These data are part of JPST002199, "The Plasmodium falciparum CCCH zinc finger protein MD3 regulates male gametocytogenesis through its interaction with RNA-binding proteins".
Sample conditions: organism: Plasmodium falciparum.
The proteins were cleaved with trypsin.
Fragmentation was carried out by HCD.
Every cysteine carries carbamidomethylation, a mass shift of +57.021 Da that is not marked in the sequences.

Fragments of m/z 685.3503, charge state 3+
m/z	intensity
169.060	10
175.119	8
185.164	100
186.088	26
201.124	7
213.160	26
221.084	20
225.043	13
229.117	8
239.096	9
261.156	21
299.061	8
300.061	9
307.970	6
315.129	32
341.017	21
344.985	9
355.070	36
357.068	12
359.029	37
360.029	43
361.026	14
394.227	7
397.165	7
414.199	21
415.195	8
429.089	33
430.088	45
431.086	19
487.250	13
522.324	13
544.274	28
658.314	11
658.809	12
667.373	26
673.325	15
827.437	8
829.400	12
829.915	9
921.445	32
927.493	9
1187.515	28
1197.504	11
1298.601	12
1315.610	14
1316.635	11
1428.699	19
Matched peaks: a2 (185.164), b2 (213.160), y2 (261.156), internal-GQE (315.129), internal-GQEV (414.199), y4 (487.250), y5 (544.274), y12++ (658.314), y6 (673.325), y17++ (921.445), y11 (1187.515), y12-NH3 (1298.601), y12 (1315.610), y13 (1428.699)
Putative peptide: VIGQEVIKGDVNEEGPENK - 90%
Mods: none
Matched intensity: 41%
Bonds covered: 8 of 18
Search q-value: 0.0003
Neutral mass: 2053.029 Da